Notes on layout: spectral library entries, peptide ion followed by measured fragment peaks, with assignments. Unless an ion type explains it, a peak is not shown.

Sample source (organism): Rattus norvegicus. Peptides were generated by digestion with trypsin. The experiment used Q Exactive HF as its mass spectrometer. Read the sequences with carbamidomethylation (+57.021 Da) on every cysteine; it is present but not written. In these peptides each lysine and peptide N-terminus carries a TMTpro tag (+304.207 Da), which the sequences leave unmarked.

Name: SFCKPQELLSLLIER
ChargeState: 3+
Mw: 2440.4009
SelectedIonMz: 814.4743
mz_array: [120.081,175.119,305.214,392.246,530.330,539.315,699.346,730.447,843.530,956.614,1085.659,1103.652,1131.647,1213.714,1310.769,1356.759,1485.802,1598.886,1711.968,1743.071,1780.991,1799.001,1894.075,1903.102,1912.079,2050.170,2441.407]
intensity_array: [7,13,8,4,3,3,4,6,6,8,5,5,16,3,36,4,11,10,6,4,7,7,6,4,3,5,100]
annotation: ["imm. F","y1","tag ion","b1","y4","b2","b3","y6","y7","y8","y9","a4","b4","y10","y11","b6","b7","b8","b9","y12","b10-H2O","b10","b11-H2O","y13","b11","y14","precursor"]
Reliability: near certain, 99%

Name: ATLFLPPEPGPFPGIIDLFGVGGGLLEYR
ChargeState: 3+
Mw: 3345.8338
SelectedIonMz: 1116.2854
mz_array: [120.081,155.081,175.119,195.113,217.133,227.103,245.128,252.134,268.165,321.156,324.155,338.182,348.256,376.251,381.249,399.203,467.225,477.299,478.229,496.278,553.276,562.388,572.373,580.309,590.383,709.457,737.452,750.411,807.436,822.540,850.535,864.457,947.589,963.526,1020.547,1167.615,1173.683,1280.700,1395.727,1508.811,1621.896,1678.915,1775.968,1923.036,2020.093,2174.165]
intensity_array: [6,17,6,3,10,3,2,6,8,2,15,12,3,10,3,11,3,14,5,8,4,5,4,3,34,14,94,3,8,11,100,29,3,8,30,25,9,30,24,24,4,8,43,3,2,15]
annotation: ["imm. F","int PG","y1","int PP","int PF-CO","int PE","int PF","int PGP","int PGI","y2-NH3","int PPE","y2","a1","b1","int PGII","int PGPF","y3","b2","int PPEPG","int PGIID","int PGPFPG","a3","b3-H2O","y4","b3","a4","b4","y6","y7","a5","b5","y8","b6","y9","y10","y11","b8","y12","y13","y14","y15","y16","y17","y18","y19","y21"]
Reliability: near certain, 99%

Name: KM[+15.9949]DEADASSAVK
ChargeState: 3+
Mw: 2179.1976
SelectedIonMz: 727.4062
mz_array: [305.214,451.320,550.388,621.425,708.457,709.521,737.517,795.489,866.526,935.580,999.578,1052.590,1064.622,1128.621,1135.660,1181.633,1250.686,1296.657,1314.684,1379.697,1385.722,1408.757,1472.754,1495.787,1541.776,1559.786,1566.825,1612.810,1630.822,1665.893,1729.895,2180.206]
intensity_array: [13,52,27,18,25,15,16,24,41,18,16,12,12,9,9,17,50,13,34,10,13,17,10,15,10,8,24,8,14,18,8,100]
annotation: ["tag ion","y1","y2","y3","y4","a1","b1","y5","y6","b3-CH4SO","b3","y8","b4-CH4SO","b4","b5-CH4SO","y9","b6-CH4SO","y10","b6","y11-CH4SO","b7","b8-CH4SO","b8","b9-CH4SO","b9-H2O","b9","b10-CH4SO","b10-H2O","b10","b11-CH4SO","b11","precursor"]
Reliability: near certain, 99%

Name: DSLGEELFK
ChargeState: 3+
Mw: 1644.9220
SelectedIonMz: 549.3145
mz_array: [120.081,159.076,187.071,241.082,259.092,298.103,305.214,316.114,420.241,451.320,479.278,489.263,507.273,592.362,598.388,602.347,620.357,677.379,711.472,778.426,788.411,806.421,840.514,907.469,917.451,935.463,1020.553,1048.548]
intensity_array: [52,5,19,5,5,3,11,4,13,97,2,4,31,12,100,6,42,54,15,11,3,71,3,16,2,81,2,7]
annotation: ["imm. F","int GE-CO","int GE","int EE-H2O","int EE","int GEE-H2O","tag ion","int GEE","b1","y1","a2","b2-H2O","b2","a3","y2","b3-H2O","b3","b4","y3","a5","b5-H2O","b5","y4","a6","b6-H2O","b6","a7","b7"]
Reliability: near certain, 99%

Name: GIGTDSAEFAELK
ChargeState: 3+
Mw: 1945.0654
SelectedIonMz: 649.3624
mz_array: [120.081,141.066,159.076,173.092,191.118,201.087,219.113,288.119,305.214,348.155,362.236,447.325,451.320,475.320,532.341,564.404,605.394,615.378,633.389,675.436,693.446,730.405,748.416,764.484,807.452,817.437,835.448,878.490,888.474,906.485,911.552,1007.533,1017.517,1035.527,1182.595]
intensity_array: [89,3,4,4,8,18,9,4,9,6,8,3,100,26,19,53,4,6,21,10,38,6,45,29,6,58,48,8,32,41,9,11,9,99,6]
annotation: ["imm. F","int GT-H2O","int GT","int AE-CO","int FA-CO","int AE","int FA","int SAE","tag ion","int AEF","b1","a2","y1","b2","b3","y2","a4","b4-H2O","b4","y3-H2O","y3","b5-H2O","b5","y4","a6","b6-H2O","b6","a7","b7-H2O","b7","y5","a8","b8-H2O","b8","b9"]
Reliability: near certain, 99%